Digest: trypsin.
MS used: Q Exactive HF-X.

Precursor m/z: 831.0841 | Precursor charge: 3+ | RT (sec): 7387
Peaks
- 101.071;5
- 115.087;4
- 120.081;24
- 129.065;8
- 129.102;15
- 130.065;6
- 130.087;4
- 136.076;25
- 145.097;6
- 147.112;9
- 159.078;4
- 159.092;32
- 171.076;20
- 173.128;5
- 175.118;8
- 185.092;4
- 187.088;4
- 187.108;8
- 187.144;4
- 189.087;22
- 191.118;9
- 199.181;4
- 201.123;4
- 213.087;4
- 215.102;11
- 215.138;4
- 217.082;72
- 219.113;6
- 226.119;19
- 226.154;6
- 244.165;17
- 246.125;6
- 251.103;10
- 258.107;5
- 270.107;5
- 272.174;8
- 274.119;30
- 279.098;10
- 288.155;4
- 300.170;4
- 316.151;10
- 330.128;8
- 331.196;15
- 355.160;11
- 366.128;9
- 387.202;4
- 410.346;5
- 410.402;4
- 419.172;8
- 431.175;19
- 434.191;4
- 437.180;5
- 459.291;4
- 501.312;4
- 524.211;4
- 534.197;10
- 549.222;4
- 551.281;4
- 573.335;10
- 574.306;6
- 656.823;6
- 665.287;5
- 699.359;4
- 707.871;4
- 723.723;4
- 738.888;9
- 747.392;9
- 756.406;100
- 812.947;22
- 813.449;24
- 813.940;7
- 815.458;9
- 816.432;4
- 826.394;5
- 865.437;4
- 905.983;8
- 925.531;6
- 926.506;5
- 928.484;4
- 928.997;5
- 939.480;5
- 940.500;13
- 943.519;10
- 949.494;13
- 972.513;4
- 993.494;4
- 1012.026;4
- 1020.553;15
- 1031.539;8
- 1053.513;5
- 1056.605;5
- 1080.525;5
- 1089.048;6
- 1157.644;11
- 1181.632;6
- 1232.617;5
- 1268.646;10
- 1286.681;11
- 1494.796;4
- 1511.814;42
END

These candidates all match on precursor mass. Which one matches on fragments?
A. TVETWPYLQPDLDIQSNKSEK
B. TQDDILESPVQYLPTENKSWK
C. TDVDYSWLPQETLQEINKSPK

C fits best.

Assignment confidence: 99%
Matched peaks:
101.071 → Imm-Q
129.102 → y1-H2O
130.087 → y1-NH3
136.076 → Imm-Y
147.112 → y1
159.092 → Imm-W
185.092 → internal-SP
187.108 → internal-DV-CO
187.144 → internal-TL-CO
189.087 → a2
215.102 → internal-DV
215.138 → internal-TL
217.082 → b2
226.119 → internal-PQ
226.154 → y2-H2O
244.165 → y2
246.125 → internal-SW-CO
251.103 → internal-YS
258.107 → internal-QE
272.174 → internal-WL-CO
274.119 → internal-SW
279.098 → internal-DY
288.155 → a3
300.170 → internal-WL
316.151 → b3
330.128 → internal-DVD
331.196 → y3
355.160 → internal-PQE
366.128 → internal-DYS
387.202 → internal-SWL
419.172 → internal-YSW-H2O
431.175 → b4
437.180 → internal-YSW
459.291 → y4
573.335 → y5
699.359 → y12-NH3^2
707.871 → y12^2
747.392 → y13-H2O^2
756.406 → y13^2
812.947 → y14^2
813.449 → y14^2 isotope
815.458 → y7
905.983 → y15^2
926.506 → y8-NH3
940.500 → y16-H2O^2
943.519 → y8
949.494 → y16^2
1056.605 → y9
1157.644 → y10
1286.681 → y11
1494.796 → y13-NH3
1511.814 → y13